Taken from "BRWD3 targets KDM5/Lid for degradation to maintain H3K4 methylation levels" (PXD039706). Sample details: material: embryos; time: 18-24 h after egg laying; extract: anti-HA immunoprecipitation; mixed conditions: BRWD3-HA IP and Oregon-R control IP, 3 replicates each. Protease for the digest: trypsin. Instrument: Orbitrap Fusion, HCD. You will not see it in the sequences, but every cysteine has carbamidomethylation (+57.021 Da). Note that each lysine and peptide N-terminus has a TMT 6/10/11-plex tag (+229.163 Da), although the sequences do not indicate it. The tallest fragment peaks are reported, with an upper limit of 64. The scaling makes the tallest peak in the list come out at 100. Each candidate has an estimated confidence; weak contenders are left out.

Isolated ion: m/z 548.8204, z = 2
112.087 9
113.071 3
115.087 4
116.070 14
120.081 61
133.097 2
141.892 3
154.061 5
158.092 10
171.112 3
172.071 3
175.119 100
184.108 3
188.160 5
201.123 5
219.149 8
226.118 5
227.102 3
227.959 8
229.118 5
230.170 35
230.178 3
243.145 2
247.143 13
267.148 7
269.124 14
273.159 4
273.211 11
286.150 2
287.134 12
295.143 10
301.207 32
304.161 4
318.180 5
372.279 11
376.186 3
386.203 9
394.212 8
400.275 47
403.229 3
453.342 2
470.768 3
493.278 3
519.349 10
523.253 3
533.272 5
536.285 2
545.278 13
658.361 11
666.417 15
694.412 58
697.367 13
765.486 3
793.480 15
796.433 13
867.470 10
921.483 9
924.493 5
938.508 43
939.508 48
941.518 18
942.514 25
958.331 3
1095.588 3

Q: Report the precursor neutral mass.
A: 1095.626 Da, i.e. (m/z − 1.00728) × 2.

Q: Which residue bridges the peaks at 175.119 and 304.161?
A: The observed gap, 129.042, agrees with the residue mass of glutamate (E), 129.043.

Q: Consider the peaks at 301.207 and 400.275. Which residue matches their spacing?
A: The match is valine (V): gap 99.068, residue mass 99.068.

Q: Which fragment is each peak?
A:
175.12: y1
304.16: y2
403.23: y3
697.37: y5
796.43: y6
301.21: b1
400.28: b2
694.41: b4
793.48: b5
158.09: y1-NH3
286.15: y2-H2O
287.13: y2-NH3
386.20: y3-NH3
533.27: y4-NH3
273.21: a1
372.28: a2
519.35: a3
666.42: a4
765.49: a5
201.12: int(VE-CO)
219.15: int(VF-CO)
229.12: int(VE)
247.14: int(VF)
267.15: int(FF-CO)
295.14: int(FF)
376.19: int(FVE)
394.21: int(VFF)
493.28: int(VFFV)
523.25: int(FFVE)
112.09: imm(R-NH3)
120.08: imm(F)
230.17: whole tag

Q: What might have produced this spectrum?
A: AVFFVER
Confidence: 99%

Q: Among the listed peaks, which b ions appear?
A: b1, b2, b4 and b5.

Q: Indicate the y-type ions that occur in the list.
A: y1, y2, y3, y5 and y6.

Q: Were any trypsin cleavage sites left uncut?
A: Missed cleavages: none.

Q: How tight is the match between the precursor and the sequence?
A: The mass error is -1.6 ppm, as the calculated m/z is 548.8213.